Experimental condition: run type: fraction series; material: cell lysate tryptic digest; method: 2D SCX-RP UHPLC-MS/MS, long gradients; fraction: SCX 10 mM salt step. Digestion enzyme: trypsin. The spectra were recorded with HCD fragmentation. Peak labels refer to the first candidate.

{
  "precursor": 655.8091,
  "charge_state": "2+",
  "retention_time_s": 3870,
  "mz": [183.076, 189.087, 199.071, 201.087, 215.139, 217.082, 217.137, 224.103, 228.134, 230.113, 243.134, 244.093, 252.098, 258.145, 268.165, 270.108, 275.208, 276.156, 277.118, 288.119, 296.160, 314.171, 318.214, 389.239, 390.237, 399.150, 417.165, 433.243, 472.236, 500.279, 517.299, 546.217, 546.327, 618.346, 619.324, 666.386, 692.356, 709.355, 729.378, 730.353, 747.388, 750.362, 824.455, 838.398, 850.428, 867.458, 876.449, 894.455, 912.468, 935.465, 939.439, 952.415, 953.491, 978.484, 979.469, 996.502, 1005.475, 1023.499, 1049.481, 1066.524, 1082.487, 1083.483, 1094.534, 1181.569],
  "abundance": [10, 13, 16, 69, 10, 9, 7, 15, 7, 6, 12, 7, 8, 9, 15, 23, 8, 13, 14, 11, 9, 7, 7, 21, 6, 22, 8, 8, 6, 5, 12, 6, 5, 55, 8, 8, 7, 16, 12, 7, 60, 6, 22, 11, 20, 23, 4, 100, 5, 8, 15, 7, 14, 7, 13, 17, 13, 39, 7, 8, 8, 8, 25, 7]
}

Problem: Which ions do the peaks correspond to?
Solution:
| m/z | ion |
|---|---|
| 276.156 | y2+ +EK |
| 389.239 | y3+ +L |
| 517.299 | y4+ +Q |
| 618.346 | y5+ +T |
| 747.388 | y6+ +Q[+0.9840] |
| 894.455 | y7+ +F |
| 1023.499 | y8+ +E |
| 1094.534 | y9+ +A |
| 1181.569 | y10+ +S |
| 217.082 | b2+ +ES |
| 288.119 | b3+ +A |
| 417.165 | b4+ +E |
| 258.145 | y2-H2O+ |
| 729.378 | y6-H2O+ |
| 876.449 | y7-H2O+ |
| 199.071 | b2-H2O+ |
| 270.108 | b3-H2O+ |
| 399.150 | b4-H2O+ |
| 546.217 | b5-H2O+ |
| 189.087 | a2+ |
| 183.076 | internal AE-H2O |
| 201.087 | internal AE |
| 215.139 | internal LE-CO |
| 230.113 | internal TQ |
| 243.134 | internal LE |
| 277.118 | internal EF |

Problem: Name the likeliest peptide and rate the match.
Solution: ESAEFQ[+0.9840]TQLEK
Reliability: 99%
Close rivals: none